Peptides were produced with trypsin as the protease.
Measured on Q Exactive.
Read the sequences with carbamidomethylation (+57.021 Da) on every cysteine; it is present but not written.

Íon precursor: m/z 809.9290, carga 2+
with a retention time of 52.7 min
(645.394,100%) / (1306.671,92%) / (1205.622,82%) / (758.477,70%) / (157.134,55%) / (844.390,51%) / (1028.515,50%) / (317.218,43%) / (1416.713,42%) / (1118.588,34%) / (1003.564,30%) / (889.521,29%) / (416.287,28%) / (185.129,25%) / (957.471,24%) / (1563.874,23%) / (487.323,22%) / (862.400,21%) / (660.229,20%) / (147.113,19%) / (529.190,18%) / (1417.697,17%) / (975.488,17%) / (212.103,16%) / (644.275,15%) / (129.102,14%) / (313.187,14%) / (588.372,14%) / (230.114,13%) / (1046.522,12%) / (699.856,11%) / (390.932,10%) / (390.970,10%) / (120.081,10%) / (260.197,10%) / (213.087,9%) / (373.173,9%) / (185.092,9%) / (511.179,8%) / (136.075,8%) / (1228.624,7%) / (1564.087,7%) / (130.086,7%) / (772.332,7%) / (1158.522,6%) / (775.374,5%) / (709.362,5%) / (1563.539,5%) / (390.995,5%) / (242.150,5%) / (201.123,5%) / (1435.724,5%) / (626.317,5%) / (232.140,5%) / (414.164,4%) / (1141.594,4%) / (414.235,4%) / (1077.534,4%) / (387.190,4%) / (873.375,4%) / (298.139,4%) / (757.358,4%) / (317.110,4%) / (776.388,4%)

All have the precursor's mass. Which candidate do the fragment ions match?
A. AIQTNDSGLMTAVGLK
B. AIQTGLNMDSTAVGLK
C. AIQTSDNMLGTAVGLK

C, i.e. AIQTSDNMLGTAVGLK. Matching the b and y ions to the spectrum gives 12 for A, 11 for B and 16 for C.

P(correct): 99%
Peak assignments: 147.113 (y1) | 260.197 (y2) | 317.218 (y3) | 416.287 (y4) | 487.323 (y5) | 588.372 (y6) | 645.394 (y7) | 758.477 (y8) | 889.521 (y9) | 1003.564 (y10) | 1118.588 (y11) | 1205.622 (y12) | 1306.671 (y13) | 185.129 (b2) | 313.187 (b3) | 414.235 (b4) | 129.102 (y1-H2O) | 130.086 (y1-NH3) | 1416.713 (y14-H2O) | 1417.697 (y14-NH3) | 157.134 (a2) | 212.103 (int. QT-H2O) | 230.114 (int. QT) | 242.150 (int. IQ) | 317.110 (int. SDN)